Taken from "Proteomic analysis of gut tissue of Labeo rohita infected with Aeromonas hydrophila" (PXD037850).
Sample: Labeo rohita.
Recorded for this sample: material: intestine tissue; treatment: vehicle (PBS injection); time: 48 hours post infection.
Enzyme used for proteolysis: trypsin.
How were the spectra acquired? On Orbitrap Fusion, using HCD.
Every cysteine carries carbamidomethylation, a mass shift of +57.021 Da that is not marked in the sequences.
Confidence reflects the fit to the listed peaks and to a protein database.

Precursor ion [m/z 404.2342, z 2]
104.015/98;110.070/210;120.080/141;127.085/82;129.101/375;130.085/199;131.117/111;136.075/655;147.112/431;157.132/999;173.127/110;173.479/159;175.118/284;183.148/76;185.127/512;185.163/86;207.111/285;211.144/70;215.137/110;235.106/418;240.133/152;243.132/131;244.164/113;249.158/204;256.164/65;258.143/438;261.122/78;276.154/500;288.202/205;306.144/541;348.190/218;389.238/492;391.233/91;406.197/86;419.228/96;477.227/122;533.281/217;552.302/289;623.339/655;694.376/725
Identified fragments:
147.112,y1+ +K
276.154,y2+ +E
389.238,y3+ +L
552.302,y4+ +Y
623.339,y5+ +A
694.376,y6+ +A
185.127,b2+ +LA
256.164,b3+ +A
419.228,b4+ +Y
129.101,y1-H2O+
130.085,y1-NH3+
258.143,y2-H2O+
157.132,a2+
391.233,a4+
207.111,int AY-CO
215.137,int LE-CO
235.106,int AY
243.132,int LE
306.144,int AAY
348.190,int AYL
406.197,int YLE
136.075,Y immonium
Candidate sequences:
#1 LAAYLEK - 90%
#2 LAAYIEK - 5%
Mass alone cannot separate the I and L versions.
PTMs: none | Chemical formula: C38H62N8O11 | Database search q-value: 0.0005 | Precursor neutral mass: 806.454 Da